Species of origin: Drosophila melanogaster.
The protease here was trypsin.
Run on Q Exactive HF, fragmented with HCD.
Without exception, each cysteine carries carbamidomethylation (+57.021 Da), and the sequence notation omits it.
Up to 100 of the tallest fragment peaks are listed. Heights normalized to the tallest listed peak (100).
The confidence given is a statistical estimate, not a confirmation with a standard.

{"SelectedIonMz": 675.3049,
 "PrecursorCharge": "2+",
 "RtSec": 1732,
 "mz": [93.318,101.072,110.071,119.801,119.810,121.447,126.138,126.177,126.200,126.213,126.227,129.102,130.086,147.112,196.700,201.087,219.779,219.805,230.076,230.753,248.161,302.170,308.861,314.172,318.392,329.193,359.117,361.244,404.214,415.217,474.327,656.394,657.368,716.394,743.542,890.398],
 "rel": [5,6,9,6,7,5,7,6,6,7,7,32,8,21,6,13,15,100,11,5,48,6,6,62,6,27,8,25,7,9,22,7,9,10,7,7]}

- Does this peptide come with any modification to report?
  Yes, this peptide carries oxidation on M5.

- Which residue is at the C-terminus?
  K = lysine.

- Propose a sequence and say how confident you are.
  NDEQM(ox)AQLQEK
Confidence: firm

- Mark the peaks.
  101.072 [immonium Q]; 129.102 [y1-H2O]; 130.086 [y1-NH3]; 147.112 [y1]; 230.076 [b2]; 314.172 [y5-H2O^2+]; 359.117 [b3]; 404.214 [y3]; 716.394 [y6]